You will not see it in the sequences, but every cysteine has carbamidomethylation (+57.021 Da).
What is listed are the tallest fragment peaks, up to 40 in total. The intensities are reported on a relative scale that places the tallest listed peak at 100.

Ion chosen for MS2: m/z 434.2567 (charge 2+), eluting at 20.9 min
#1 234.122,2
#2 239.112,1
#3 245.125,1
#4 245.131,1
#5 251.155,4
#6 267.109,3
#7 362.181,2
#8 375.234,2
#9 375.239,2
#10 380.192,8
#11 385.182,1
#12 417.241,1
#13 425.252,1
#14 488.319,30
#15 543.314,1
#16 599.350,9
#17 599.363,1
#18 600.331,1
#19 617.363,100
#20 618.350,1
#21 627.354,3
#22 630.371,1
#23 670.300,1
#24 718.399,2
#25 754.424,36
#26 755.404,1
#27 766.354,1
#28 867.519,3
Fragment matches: 375.234 y3 | 488.319 y4 | 617.363 y5 | 754.424 y6 | 251.155 b2 | 380.192 b3 | 245.125 y2-NH3 | 599.350 y5-H2O | 600.331 y5-NH3 | 362.181 b3-H2O | 425.252 p-H2O++ | 239.112 int. HE-CO | 267.109 int. HE
Ranked matches:
1. LHEIISR [99%]
Modified residues: none; Monoisotopic mass: 866.4974 Da; Share of listed intensity explained: 89%; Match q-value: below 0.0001; Measured neutral mass: 866.499 Da; Order not shown by the fragments: I5-R7

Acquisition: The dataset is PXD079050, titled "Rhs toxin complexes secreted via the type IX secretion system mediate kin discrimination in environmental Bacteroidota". The sample under study is from Chryseobacterium nematophagum. Sample conditions: material: culture supernatant (secreted proteins); genotype: wild type; time: overnight culture; extract: TCA precipitation. Proteolytic enzyme: trypsin. MS used: timsTOF HT.